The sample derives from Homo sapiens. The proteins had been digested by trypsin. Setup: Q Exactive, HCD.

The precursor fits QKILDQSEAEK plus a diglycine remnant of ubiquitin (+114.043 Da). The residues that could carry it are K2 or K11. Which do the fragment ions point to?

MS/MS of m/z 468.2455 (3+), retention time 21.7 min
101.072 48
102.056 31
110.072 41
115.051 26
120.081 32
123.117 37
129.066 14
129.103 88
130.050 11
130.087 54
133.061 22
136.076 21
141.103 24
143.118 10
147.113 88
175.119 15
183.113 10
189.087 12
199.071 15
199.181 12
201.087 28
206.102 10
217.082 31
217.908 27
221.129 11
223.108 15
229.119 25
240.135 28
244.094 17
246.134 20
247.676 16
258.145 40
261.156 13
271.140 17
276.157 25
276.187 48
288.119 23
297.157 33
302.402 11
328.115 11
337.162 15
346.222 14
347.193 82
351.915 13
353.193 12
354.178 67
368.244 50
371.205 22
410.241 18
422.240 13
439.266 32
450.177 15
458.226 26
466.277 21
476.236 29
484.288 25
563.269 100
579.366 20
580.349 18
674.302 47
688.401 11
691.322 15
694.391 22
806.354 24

The answer is K2, corresponding to QK[+114.0429]ILDQSEAEK. y1 at 147.113, y3 at 347.193 and y4 at 476.236 can be matched with the modification on K2, but not with it on K11.

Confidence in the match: 99%
Ion assignments: 563.27 [y5], 147.11 [y1], 129.10 [y1-H2O], 347.19 [y3], 354.18 [b2-NH3], 130.09 [y1-NH3], 101.07 [a1], 674.30 [y6-NH3], 258.15 [y2-H2O], 102.06 [imm E], 217.08 [internal-SE], 476.24 [y4], 201.09 [internal-EA], 458.23 [y4-H2O], 229.12 [internal-LD], 484.29 [b3], 276.16 [y2], 806.35 [y7], 288.12 [internal-SEA], 694.39 [b5-H2O], 371.21 [b2], 466.28 [b3-H2O], 579.37 [b4-H2O], 580.35 [b4-NH3], 244.09 [internal-DQ], 691.32 [y6], 337.16 [y6-H2O^2], 199.07 [internal-SE-H2O], 353.19 [b2-H2O], 189.09 [internal-SE-CO]